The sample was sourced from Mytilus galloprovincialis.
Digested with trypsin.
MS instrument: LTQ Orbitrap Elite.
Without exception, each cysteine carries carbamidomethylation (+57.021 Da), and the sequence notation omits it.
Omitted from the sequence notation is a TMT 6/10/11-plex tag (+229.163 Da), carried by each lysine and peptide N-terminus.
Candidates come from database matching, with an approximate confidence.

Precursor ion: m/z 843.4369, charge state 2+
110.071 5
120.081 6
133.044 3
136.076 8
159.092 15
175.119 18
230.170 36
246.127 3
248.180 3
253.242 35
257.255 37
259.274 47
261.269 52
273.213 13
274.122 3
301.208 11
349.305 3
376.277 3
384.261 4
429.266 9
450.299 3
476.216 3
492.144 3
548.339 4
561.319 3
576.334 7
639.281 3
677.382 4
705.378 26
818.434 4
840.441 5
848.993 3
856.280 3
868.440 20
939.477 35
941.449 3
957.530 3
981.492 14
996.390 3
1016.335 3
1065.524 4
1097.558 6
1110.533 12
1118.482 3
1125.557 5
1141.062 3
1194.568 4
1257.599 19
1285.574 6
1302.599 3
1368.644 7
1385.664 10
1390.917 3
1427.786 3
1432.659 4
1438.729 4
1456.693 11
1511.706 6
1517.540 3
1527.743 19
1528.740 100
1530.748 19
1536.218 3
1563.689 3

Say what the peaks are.
y1 +R = 175.119, y4 +CLI = 561.319, y6 +AW = 818.434, y7 +Y = 981.492, y8 +E = 1110.533, y9 +F = 1257.599, y10 +Q = 1385.664, b1 +A = 301.208, b2 +Q = 429.266, b3 +F = 576.334, b4 +E = 705.378, b5 +Y = 868.440, b6 +A = 939.477, b7 +W = 1125.557, y3-NH3 = 384.261, y10-NH3 = 1368.644, a1 = 273.213, a3 = 548.339, a4 = 677.382, a5 = 840.441, a7 = 1097.558, imm(F) = 120.081, imm(C(cam)) = 133.044, imm(Y) = 136.076, imm(W) = 159.092, cleaved tag = 230.170

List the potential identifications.
AQFEYAWCLIR
Assignment confidence: firm, 99%

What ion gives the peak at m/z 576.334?
Assignment for m/z 576.334: b3, i.e. the first 3 residues (AQF), charge 1+.

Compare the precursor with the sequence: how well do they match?
Theoretical m/z = 843.4372, thus error = -0.4 ppm.

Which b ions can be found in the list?
b1, b2, b3, b4, b5, b6 and b7.

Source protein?
Mitochondrial fission 1 protein (MGAL_10B041287, A0A8B6H8V1), residues 34 to 44.